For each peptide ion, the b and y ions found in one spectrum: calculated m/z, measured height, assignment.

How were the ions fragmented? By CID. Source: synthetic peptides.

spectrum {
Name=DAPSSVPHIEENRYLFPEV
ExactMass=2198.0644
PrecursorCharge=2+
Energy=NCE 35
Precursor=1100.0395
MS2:
344.182 : 139 = y3,
371.156 : 14 = b4,
458.188 : 7 = b5,
491.250 : 119 = y4,
517.251 : 1 = b10^2,
557.257 : 51 = b6,
604.334 : 5 = y5,
648.317 : 2 = y10^2,
654.309 : 4 = b7,
704.859 : 2 = y11^2,
716.844 : 5 = b13^2,
767.397 : 15 = y6,
773.388 : 24 = y12^2,
791.368 : 37 = b8,
798.376 : 48 = b14^2,
821.915 : 273 = y13^2,
854.918 : 243 = b15^2,
871.449 : 85 = y14^2,
904.452 : 97 = b9,
914.965 : 106 = y15^2,
923.499 : 30 = y7,
928.452 : 1000 = b16^2,
958.481 : 14 = y16^2,
976.979 : 40 = b17^2,
1007.007 : 419 = y17^2,
1033.495 : 130 = b10,
1037.542 : 97 = y8,
1041.500 : 224 = b18^2,
1042.526 : 703 = y18^2,
1162.537 : 48 = b11,
1166.584 : 69 = y9,
1276.580 : 18 = b12,
1295.627 : 198 = y10,
1408.711 : 67 = y11,
1432.682 : 28 = b13,
1545.770 : 28 = y12,
1595.745 : 23 = b14,
1642.822 : 645 = y13,
1708.829 : 123 = b15,
1741.891 : 45 = y14,
1828.923 : 7 = y15,
1855.897 : 211 = b16,
1915.955 : 3 = y16
}

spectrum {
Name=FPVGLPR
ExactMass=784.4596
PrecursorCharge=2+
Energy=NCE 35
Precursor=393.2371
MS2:
175.119 : 4 = y1,
221.642 : 1 = y4^2,
245.128 : 185 = b2,
271.176 : 65 = y5^2,
272.172 : 51 = y2,
319.703 : 1000 = y6^2,
344.197 : 108 = b3,
385.256 : 38 = y3,
401.218 : 7 = b4,
442.277 : 437 = y4,
514.302 : 21 = b5,
541.346 : 544 = y5,
611.355 : 2 = b6,
638.398 : 65 = y6
}

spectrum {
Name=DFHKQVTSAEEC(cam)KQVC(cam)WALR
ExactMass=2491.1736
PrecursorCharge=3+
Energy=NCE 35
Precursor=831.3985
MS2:
263.103 : 3 = b2,
273.163 : 3 = y4^2,
288.203 : 32 = y2,
353.179 : 10 = y5^2,
359.240 : 58 = y3,
378.195 : 8 = b6^2,
400.162 : 167 = b3,
472.235 : 9 = b8^2,
507.754 : 11 = b9^2,
528.257 : 137 = b4,
530.790 : 43 = y8^2,
545.319 : 110 = y4,
572.275 : 28 = b10^2,
610.805 : 146 = y9^2,
636.796 : 33 = b11^2,
656.315 : 117 = b5,
675.326 : 129 = y10^2,
705.350 : 361 = y5,
716.812 : 56 = b12^2,
739.848 : 51 = y11^2,
755.383 : 136 = b6,
775.366 : 107 = y12^2,
780.859 : 140 = b13^2,
804.419 : 417 = y6,
818.882 : 135 = y13^2,
844.888 : 36 = b14^2,
856.431 : 53 = b7,
869.406 : 397 = y14^2,
894.423 : 132 = b15^2,
918.940 : 453 = y15^2,
932.477 : 523 = y7,
943.463 : 47 = b8,
974.438 : 437 = b16^2,
982.969 : 949 = y16^2,
1014.500 : 51 = b9,
1047.017 : 1000 = y17^2,
1060.572 : 126 = y8,
1067.478 : 49 = b17^2,
1102.996 : 74 = b18^2,
1115.546 : 86 = y18^2,
1143.543 : 86 = b10,
1159.538 : 101 = b19^2,
1220.603 : 85 = y9,
1272.585 : 86 = b11,
1349.645 : 41 = y10,
1432.616 : 21 = b12,
1478.688 : 28 = y11,
1549.725 : 9 = y12,
1560.711 : 18 = b13,
1636.757 : 9 = y13,
1688.770 : 1 = b14,
1737.805 : 7 = y14,
1787.838 : 1 = b15,
1836.873 : 2 = y15,
1947.869 : 1 = b16,
1964.932 : 1 = y16
}

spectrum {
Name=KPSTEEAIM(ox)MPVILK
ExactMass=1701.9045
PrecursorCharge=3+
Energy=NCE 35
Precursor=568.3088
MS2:
187.144 : 10 = y3^2,
226.155 : 37 = b2,
236.678 : 2 = y4^2,
260.197 : 97 = y2,
272.142 : 13 = b5^2,
285.205 : 50 = y5^2,
313.187 : 11 = b3,
350.725 : 66 = y6^2,
372.182 : 125 = b7^2,
373.281 : 103 = y3,
424.243 : 551 = y7^2,
428.724 : 249 = b8^2,
472.349 : 67 = y4,
480.785 : 333 = y8^2,
502.242 : 570 = b9^2,
516.303 : 144 = y9^2,
543.277 : 112 = b5,
567.762 : 2 = b10^2,
569.402 : 3 = y5,
580.825 : 12 = y10^2,
616.289 : 36 = b11^2,
645.346 : 41 = y11^2,
665.823 : 47 = b12^2,
672.320 : 100 = b6,
700.443 : 641 = y6,
722.365 : 445 = b13^2,
739.386 : 44 = y13^2,
743.357 : 700 = b7,
778.907 : 302 = b14^2,
787.912 : 41 = y14^2,
847.478 : 1000 = y7,
856.441 : 328 = b8,
960.562 : 36 = y8,
1003.477 : 76 = b9,
1031.599 : 4 = y9,
1134.517 : 18 = b10,
1289.684 : 1 = y11,
1330.638 : 3 = b12
}

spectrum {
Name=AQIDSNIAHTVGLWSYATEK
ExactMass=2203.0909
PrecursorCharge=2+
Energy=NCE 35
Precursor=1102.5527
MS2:
313.187 : 9 = b3,
377.203 : 102 = y3,
428.214 : 59 = b4,
448.240 : 167 = y4,
515.246 : 13 = b5,
526.262 : 27 = b10^2,
577.298 : 34 = y10^2,
604.307 : 37 = b12^2,
611.304 : 180 = y5,
629.289 : 52 = b6,
698.336 : 445 = y6,
731.870 : 23 = y13^2,
742.373 : 177 = b7,
788.412 : 54 = y14^2,
797.405 : 147 = b15^2,
813.410 : 127 = b8,
845.433 : 21 = y15^2,
884.415 : 546 = y7,
914.455 : 66 = b17^2,
950.469 : 395 = b9,
964.979 : 31 = b18^2,
997.499 : 186 = y8,
1051.517 : 398 = b10,
1054.520 : 1000 = y9,
1150.585 : 378 = b11,
1153.589 : 417 = y10,
1207.607 : 145 = b12,
1254.636 : 714 = y11,
1320.691 : 498 = b13,
1391.695 : 715 = y12,
1462.733 : 755 = y13,
1506.770 : 339 = b14,
1575.817 : 199 = y14,
1593.802 : 128 = b15,
1689.859 : 47 = y15,
1756.865 : 74 = b16,
1776.891 : 75 = y16,
1827.902 : 106 = b17,
1891.918 : 34 = y17
}

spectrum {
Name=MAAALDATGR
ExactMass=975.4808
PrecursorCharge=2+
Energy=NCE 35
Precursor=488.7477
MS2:
175.119 : 133 = y1,
203.085 : 252 = b2,
232.140 : 102 = y2,
274.122 : 372 = b3,
333.188 : 141 = y3,
345.159 : 334 = b4,
352.190 : 2 = y7^2,
387.709 : 101 = y8^2,
404.225 : 222 = y4,
423.227 : 39 = y9^2,
458.243 : 493 = b5,
519.252 : 1000 = y5,
573.270 : 156 = b6,
632.336 : 839 = y6,
644.307 : 80 = b7,
703.373 : 439 = y7,
745.355 : 66 = b8,
774.410 : 870 = y8,
802.376 : 8 = b9,
845.448 : 164 = y9
}

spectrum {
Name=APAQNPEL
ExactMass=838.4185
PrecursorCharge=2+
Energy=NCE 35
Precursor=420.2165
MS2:
132.102 : 167 = y1,
169.097 : 13 = b2,
240.134 : 9 = b3,
261.145 : 8 = y2,
358.197 : 195 = y3,
368.193 : 79 = b4,
472.240 : 62 = y4,
482.236 : 275 = b5,
579.289 : 28 = b6,
600.299 : 6 = y5,
671.336 : 43 = y6,
708.331 : 1000 = b7,
768.389 : 2 = y7
}

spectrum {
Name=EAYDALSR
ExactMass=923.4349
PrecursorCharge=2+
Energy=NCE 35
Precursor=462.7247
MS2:
175.119 : 77 = y1,
201.087 : 26 = b2,
223.640 : 1 = y4^2,
262.151 : 1000 = y2,
281.153 : 2 = y5^2,
362.685 : 267 = y6^2,
364.150 : 16 = b3,
375.235 : 596 = y3,
446.272 : 343 = y4,
479.177 : 7 = b4,
550.214 : 15 = b5,
561.299 : 241 = y5,
663.298 : 14 = b6,
724.362 : 101 = y6,
750.330 : 4 = b7,
795.400 : 4 = y7
}

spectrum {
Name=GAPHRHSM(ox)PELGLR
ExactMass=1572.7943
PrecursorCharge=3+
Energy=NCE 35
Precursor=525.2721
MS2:
173.116 : 2 = y3^2,
175.119 : 34 = y1,
182.092 : 1 = b4^2,
226.119 : 7 = b3,
260.143 : 7 = b5^2,
288.203 : 6 = y2,
294.179 : 8 = y5^2,
328.672 : 45 = b6^2,
342.706 : 188 = y6^2,
345.224 : 66 = y3,
363.178 : 90 = b4,
372.188 : 200 = b7^2,
416.223 : 28 = y7^2,
445.706 : 398 = b8^2,
458.309 : 205 = y4,
459.739 : 98 = y8^2,
519.279 : 264 = b5,
528.269 : 34 = y9^2,
558.754 : 131 = b10^2,
587.351 : 51 = y5,
606.319 : 390 = y10^2,
615.296 : 53 = b11^2,
643.807 : 83 = b12^2,
656.338 : 136 = b6,
674.849 : 582 = y11^2,
684.404 : 1000 = y6,
700.349 : 132 = b13^2,
723.375 : 862 = y12^2,
743.370 : 23 = b7,
758.894 : 2 = y13^2,
831.439 : 57 = y7,
890.405 : 47 = b8,
918.471 : 37 = y8,
1055.530 : 6 = y9,
1116.500 : 1 = b10,
1211.631 : 1 = y10
}

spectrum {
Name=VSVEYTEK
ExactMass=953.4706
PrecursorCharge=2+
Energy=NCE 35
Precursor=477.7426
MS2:
147.113 : 23 = y1,
187.108 : 233 = b2,
276.155 : 16 = y2,
286.176 : 9 = b3,
377.203 : 254 = y3,
384.692 : 179 = y6^2,
415.219 : 52 = b4,
428.208 : 200 = y7^2,
540.266 : 160 = y4,
578.282 : 18 = b5,
669.309 : 428 = y5,
679.330 : 8 = b6,
768.377 : 1000 = y6,
808.372 : 29 = b7,
855.409 : 444 = y7
}

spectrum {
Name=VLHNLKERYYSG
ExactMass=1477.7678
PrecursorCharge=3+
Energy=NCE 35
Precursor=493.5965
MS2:
163.071 : 14 = y2,
213.160 : 60 = b2,
289.176 : 1 = b5^2,
323.153 : 1 = y5^2,
326.135 : 3 = y3,
350.219 : 32 = b3,
353.224 : 11 = b6^2,
387.674 : 1 = y6^2,
417.745 : 10 = b7^2,
451.722 : 14 = y7^2,
464.262 : 11 = b4,
489.198 : 1 = y4,
508.264 : 12 = y8^2,
565.285 : 89 = y9^2,
577.327 : 37 = b9^2,
577.346 : 37 = b5,
633.815 : 1000 = y10^2,
645.299 : 37 = y5,
658.859 : 129 = b10^2,
690.357 : 377 = y11^2,
702.375 : 99 = b11^2,
705.441 : 3 = b6,
774.342 : 46 = y6,
834.483 : 1 = b7,
902.437 : 10 = y7,
990.584 : 1 = b8,
1015.521 : 12 = y8,
1129.564 : 6 = y9
}

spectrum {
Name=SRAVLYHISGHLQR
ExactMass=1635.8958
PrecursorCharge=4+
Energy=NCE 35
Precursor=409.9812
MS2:
152.092 : 2 = y2^2,
158.092 : 14 = b3^2,
175.119 : 126 = y1,
185.112 : 37 = y4^3,
204.119 : 2 = y5^3,
207.627 : 9 = b4^2,
208.634 : 141 = y3^2,
233.130 : 13 = y6^3,
244.140 : 35 = b2,
264.169 : 28 = b5^2,
270.824 : 14 = y7^3,
276.489 : 8 = b7^3,
277.164 : 214 = y4^2,
303.178 : 430 = y2,
305.675 : 192 = y5^2,
314.184 : 11 = b8^3,
315.178 : 49 = b3,
316.510 : 1000 = y8^3,
343.194 : 23 = b9^3,
345.700 : 35 = b6^2,
349.191 : 641 = y6^2,
362.201 : 31 = b10^3,
370.865 : 286 = y9^3,
405.733 : 1 = y7^2,
414.230 : 408 = b7^2,
414.246 : 408 = b4,
416.262 : 601 = y3,
441.582 : 17 = y11^3,
445.582 : 37 = b12^3,
465.261 : 122 = y12^3,
470.772 : 124 = b8^2,
474.262 : 975 = y8^2,
488.269 : 57 = b13^3,
514.288 : 48 = b9^2,
517.295 : 17 = y13^3,
527.330 : 676 = b5,
542.799 : 284 = b10^2,
553.320 : 40 = y4,
555.794 : 123 = y9^2,
610.342 : 185 = y5,
611.328 : 472 = b11^2,
612.336 : 185 = y10^2,
661.870 : 3 = y11^2,
667.870 : 15 = b12^2,
690.393 : 669 = b6,
697.374 : 393 = y6,
697.389 : 393 = y12^2,
731.899 : 1 = b13^2,
775.439 : 1 = y13^2,
810.458 : 81 = y7,
827.452 : 44 = b7,
940.536 : 11 = b8,
947.517 : 1 = y8,
1027.568 : 2 = b9,
1084.590 : 10 = b10,
1110.580 : 1 = y9
}

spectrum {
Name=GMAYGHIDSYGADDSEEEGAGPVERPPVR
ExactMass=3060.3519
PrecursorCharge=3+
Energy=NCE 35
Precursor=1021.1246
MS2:
309.129 : 1 = b6^2,
312.701 : 18 = y5^2,
371.240 : 1 = y3,
377.222 : 3 = y6^2,
423.170 : 20 = b4,
423.184 : 20 = b8^2,
468.293 : 91 = y4,
475.283 : 20 = y8^2,
480.191 : 5 = b5,
503.793 : 23 = y9^2,
539.312 : 23 = y10^2,
548.232 : 7 = b10^2,
567.823 : 182 = y11^2,
612.261 : 1 = b12^2,
617.250 : 154 = b6,
624.394 : 45 = y5,
632.344 : 108 = y12^2,
669.775 : 3 = b13^2,
696.865 : 114 = y13^2,
727.288 : 1 = b14^2,
730.334 : 232 = b7,
753.437 : 10 = y6,
761.386 : 17 = y14^2,
804.902 : 849 = y15^2,
835.325 : 10 = b16^2,
845.361 : 133 = b8,
852.505 : 4 = y7,
862.416 : 393 = y16^2,
899.847 : 2 = b17^2,
919.929 : 91 = y17^2,
932.393 : 71 = b9,
949.558 : 10 = y8,
955.448 : 86 = y18^2,
964.368 : 10 = b18^2,
983.959 : 482 = y19^2,
1006.579 : 15 = y9,
1056.908 : 11 = b21^2,
1065.490 : 250 = y20^2,
1077.616 : 50 = y10,
1095.456 : 72 = b10,
1105.434 : 1 = b22^2,
1134.638 : 49 = y11,
1152.478 : 27 = b11,
1219.490 : 15 = b24^2,
1223.515 : 1000 = b12,
1263.680 : 19 = y12,
1291.591 : 299 = y24^2,
1338.542 : 70 = b13,
1392.723 : 26 = y13,
1394.593 : 7 = b27^2,
1437.152 : 50 = y27^2,
1453.569 : 122 = b14,
1521.766 : 2 = y14,
1540.601 : 4 = b15,
1608.798 : 29 = y15,
1669.643 : 24 = b16,
1723.825 : 15 = y16,
1798.686 : 18 = b17,
1838.852 : 2 = y17,
1909.889 : 4 = y18,
1927.729 : 27 = b18,
1966.910 : 2 = y19,
1984.750 : 2 = b19
}